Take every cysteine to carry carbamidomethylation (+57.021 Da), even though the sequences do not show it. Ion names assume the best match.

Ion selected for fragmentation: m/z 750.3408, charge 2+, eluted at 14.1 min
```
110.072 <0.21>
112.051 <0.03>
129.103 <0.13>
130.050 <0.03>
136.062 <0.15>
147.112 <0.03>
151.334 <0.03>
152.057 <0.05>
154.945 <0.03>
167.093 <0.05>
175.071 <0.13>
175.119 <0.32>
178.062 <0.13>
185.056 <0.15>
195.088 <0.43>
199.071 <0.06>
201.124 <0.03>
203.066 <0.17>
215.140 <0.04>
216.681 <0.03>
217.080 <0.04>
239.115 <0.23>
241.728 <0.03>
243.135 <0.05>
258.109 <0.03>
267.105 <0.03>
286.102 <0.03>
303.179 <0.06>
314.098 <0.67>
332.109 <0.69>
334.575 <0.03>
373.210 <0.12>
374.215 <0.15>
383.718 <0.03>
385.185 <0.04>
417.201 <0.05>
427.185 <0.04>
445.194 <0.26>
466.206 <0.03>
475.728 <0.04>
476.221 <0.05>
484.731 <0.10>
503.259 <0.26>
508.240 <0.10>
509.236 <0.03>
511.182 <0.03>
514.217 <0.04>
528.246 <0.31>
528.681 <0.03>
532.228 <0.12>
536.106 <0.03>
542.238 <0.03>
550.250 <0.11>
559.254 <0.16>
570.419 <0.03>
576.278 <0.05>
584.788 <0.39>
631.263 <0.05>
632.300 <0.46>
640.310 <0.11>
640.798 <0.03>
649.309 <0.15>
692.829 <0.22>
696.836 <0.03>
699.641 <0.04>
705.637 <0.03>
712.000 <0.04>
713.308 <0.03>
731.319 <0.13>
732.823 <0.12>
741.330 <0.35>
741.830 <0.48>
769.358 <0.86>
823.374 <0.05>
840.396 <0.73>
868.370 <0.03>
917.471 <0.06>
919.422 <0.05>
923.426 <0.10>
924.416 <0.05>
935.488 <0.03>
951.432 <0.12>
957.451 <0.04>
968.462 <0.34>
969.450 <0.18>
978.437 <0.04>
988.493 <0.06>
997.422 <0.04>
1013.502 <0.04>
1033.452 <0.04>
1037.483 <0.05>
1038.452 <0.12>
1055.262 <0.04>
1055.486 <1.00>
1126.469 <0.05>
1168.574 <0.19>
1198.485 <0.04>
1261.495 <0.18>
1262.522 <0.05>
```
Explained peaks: y1 = 175.119 | y2 = 303.179 | y3 = 374.215 | y4 = 503.259 | y5 = 632.300 | y6 = 769.358 | y6 2+ = 385.185 | y7 = 840.396 | y8 = 968.462 | y8 2+ = 484.731 | y9 = 1055.486 | y9 2+ = 528.246 | y10 = 1168.574 | y10 2+ = 584.788 | y11 2+ = 649.309 | y12 2+ = 692.829 | b2 = 203.066 | b3 = 332.109 | b4 = 445.194 | b5 = 532.228 | b7 = 731.319 | b8 = 868.370 | b9 = 997.422 | b10 = 1126.469 | y7-NH3 = 823.374 | y8-NH3 = 951.432 | y8-H2O 2+ = 475.728 | y8-NH3 2+ = 476.221 | y9-H2O = 1037.483 | y9-NH3 = 1038.452 | y10-NH3 2+ = 576.278 | y11-H2O 2+ = 640.310 | y11-NH3 2+ = 640.798 | b2-H2O = 185.056 | b3-H2O = 314.098 | b4-H2O = 427.185 | b5-H2O = 514.217 | b7-H2O = 713.308 | a2 = 175.071 | a4 = 417.201 | parent-H2O 2+ = 741.330 | parent-NH3 2+ = 741.830 | int SE-H2O = 199.071 | int LS = 201.124 | int EL-CO = 215.140 | int SE = 217.080 | int EL = 243.135 | int QAHE = 466.206 | imm. H = 110.072
Assignment: DSELSQAHEEAQR
Estimated probability: 99%
Modifications: none
Molecular formula: C59H94N20O26
Monoisotopic mass: 1498.6648 Da
Precursor mass error: +1.5 ppm
Protein: Unconventional myosin-XVIIIa (MYO18A, Q92614)
Observed mass: 1498.667 Da
Residues the ladder does not order: none

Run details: The sample material stems from Homo sapiens. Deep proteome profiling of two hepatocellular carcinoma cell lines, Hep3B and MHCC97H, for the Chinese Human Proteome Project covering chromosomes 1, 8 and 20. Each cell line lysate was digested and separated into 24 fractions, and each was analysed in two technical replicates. Experimental condition: run type: fraction series; strain: Hep3B; material: cells; health: hepatocellular carcinoma; method: Q Exactive, data-dependent LC-MS/MS; fraction: fraction 13. The peptide ions were fragmented by HCD.